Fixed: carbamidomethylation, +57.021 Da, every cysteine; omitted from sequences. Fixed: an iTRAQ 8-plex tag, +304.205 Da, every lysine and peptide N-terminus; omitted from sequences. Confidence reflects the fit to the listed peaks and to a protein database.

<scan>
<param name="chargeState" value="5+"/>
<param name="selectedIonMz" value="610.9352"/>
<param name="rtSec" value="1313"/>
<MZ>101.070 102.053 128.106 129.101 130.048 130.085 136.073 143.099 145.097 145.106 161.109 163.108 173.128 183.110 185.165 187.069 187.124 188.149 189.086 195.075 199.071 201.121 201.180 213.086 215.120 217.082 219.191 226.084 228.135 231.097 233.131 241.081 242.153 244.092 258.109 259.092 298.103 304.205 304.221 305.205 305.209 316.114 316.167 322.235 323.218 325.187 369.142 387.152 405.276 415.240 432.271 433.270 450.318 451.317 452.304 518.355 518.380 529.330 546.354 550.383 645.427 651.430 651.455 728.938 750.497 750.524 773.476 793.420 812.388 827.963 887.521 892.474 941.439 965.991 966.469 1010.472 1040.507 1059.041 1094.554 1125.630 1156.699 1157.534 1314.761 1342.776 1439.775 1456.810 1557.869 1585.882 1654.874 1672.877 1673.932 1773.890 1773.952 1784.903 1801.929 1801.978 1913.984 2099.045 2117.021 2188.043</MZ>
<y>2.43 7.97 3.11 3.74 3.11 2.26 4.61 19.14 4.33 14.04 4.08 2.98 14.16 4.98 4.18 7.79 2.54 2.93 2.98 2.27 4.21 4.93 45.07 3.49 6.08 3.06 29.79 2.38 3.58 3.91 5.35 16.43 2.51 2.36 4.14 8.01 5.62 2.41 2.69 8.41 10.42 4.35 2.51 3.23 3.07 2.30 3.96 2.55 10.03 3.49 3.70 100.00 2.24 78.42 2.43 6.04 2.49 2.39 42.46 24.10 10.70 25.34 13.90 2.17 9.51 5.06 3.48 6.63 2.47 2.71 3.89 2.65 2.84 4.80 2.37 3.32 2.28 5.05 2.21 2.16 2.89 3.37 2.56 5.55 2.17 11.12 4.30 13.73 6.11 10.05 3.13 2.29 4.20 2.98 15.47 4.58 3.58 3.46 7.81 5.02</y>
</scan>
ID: QIVQNLRGENESEEEGAIVTVK [probable]
Modifications: only the fixed ones | Theoretical neutral mass: 3049.6505 Da | Intensity explained: 66% | Cleavages seen: 18 of 21 | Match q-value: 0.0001
Fragment ions:
Q immonium: 101.070
E immonium: 102.053
internal VT-CO: 173.128
internal VT-H2O: 183.110
internal GE: 187.069
internal ES-CO: 189.086
internal ES-H2O: 199.071
internal VT: 201.121
internal ES: 217.082
internal VQ: 228.135
internal EE-CO: 231.097
internal EE-H2O: 241.081
internal EN: 244.092
internal EGA: 258.109
internal EE: 259.092
internal EEG-H2O: 298.103
intact tag: 305.209
internal EEG: 316.114
internal EEGA: 387.152
a_1: 405.276
b_1: 433.270
y_1: 451.317
a_2: 518.355
b_2-NH3: 529.330
b_2: 546.354
y_2: 550.383
b_3: 645.427
y_3: 651.430
y_4: 750.497
b_4: 773.476
b_11²⁺: 793.420
b_5: 887.521
b_13-H2O²⁺: 892.474
b_14²⁺: 965.991
b_16²⁺: 1059.041
b_17²⁺: 1094.554
b_7: 1156.699
b_9: 1342.776
b_10-NH3: 1439.775
b_10: 1456.810
b_11: 1585.882
b_12-H2O: 1654.874
b_12: 1672.877
b_13-NH3: 1784.903
b_13: 1801.929
b_14-NH3: 1913.984
b_16-H2O: 2099.045
b_16: 2117.021
b_17: 2188.043

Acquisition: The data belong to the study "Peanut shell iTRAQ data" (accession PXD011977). The specimen is from Arachis hypogaea. Sample details: run type: fraction series; material: shell; extract: high-pH reversed-phase peptide fraction; itraq channels: mixed treatment conditions. Protease for the digest: trypsin. Mass spectrometer: TripleTOF 5600.